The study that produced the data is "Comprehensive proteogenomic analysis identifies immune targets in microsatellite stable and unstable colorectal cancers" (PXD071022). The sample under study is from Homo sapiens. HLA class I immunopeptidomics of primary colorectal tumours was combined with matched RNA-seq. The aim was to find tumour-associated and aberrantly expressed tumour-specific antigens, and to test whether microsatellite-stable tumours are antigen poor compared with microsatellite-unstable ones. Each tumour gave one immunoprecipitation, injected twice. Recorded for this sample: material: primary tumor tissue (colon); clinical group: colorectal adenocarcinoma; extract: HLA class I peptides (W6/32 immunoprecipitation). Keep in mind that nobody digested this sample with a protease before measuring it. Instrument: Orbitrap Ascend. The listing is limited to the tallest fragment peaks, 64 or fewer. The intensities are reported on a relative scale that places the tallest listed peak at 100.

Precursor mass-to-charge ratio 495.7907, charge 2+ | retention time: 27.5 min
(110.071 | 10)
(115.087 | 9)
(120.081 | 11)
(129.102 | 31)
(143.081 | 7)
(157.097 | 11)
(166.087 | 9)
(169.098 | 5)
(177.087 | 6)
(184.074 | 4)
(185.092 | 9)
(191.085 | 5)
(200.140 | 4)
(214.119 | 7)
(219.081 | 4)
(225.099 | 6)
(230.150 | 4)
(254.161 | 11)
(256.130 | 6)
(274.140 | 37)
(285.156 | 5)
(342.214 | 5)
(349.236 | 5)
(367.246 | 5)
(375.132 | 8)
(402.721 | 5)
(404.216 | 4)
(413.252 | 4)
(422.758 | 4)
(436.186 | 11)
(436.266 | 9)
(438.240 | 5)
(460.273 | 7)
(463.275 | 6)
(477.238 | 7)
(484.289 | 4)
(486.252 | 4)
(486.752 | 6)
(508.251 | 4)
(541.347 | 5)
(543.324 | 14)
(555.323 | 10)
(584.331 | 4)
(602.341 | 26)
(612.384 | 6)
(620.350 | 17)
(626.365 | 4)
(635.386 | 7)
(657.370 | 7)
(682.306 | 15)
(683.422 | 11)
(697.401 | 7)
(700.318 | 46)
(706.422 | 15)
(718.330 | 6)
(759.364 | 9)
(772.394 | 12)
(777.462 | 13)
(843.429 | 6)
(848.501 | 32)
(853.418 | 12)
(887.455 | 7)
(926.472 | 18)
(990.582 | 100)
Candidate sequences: {"AAAAAKAAAKF": "99%"}
Error: +1.0 ppm; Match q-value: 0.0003; Organism: Homo sapiens; Measured neutral mass: 989.567 Da; Residues whose order the peaks leave open: none
Interpreted peaks:
(110.071 | 10) ?
(115.087 | 9) a2
(120.081 | 11) Imm-F
(129.102 | 31) ?
(143.081 | 7) b2
(157.097 | 11) ?
(166.087 | 9) y1
(169.098 | 5) ?
(177.087 | 6) ?
(184.074 | 4) ?
(185.092 | 9) ?
(191.085 | 5) ?
(200.140 | 4) ?
(214.119 | 7) b3
(219.081 | 4) ?
(225.099 | 6) ?
(230.150 | 4) ?
(254.161 | 11) ?
(256.130 | 6) ?
(274.140 | 37) ?
(285.156 | 5) b4
(342.214 | 5) int AAAK
(349.236 | 5) ?
(367.246 | 5) ?
(375.132 | 8) ?
(402.721 | 5) ?
(404.216 | 4) ?
(413.252 | 4) b10^2+
(422.758 | 4) ?
(436.186 | 11) ?
(436.266 | 9) ?
(438.240 | 5) ?
(460.273 | 7) y10^2+
(463.275 | 6) ?
(477.238 | 7) ?
(484.289 | 4) b6
(486.252 | 4) ?
(486.752 | 6) ?
(508.251 | 4) ?
(541.347 | 5) ?
(543.324 | 14) ?
(555.323 | 10) b7
(584.331 | 4) ?
(602.341 | 26) ?
(612.384 | 6) ?
(620.350 | 17) ?
(626.365 | 4) b8
(635.386 | 7) y6
(657.370 | 7) ?
(682.306 | 15) ?
(683.422 | 11) ?
(697.401 | 7) b9
(700.318 | 46) ?
(706.422 | 15) y7
(718.330 | 6) ?
(759.364 | 9) ?
(772.394 | 12) ?
(777.462 | 13) y8
(843.429 | 6) ?
(848.501 | 32) y9
(853.418 | 12) ?
(887.455 | 7) ?
(926.472 | 18) ?
(990.582 | 100) ?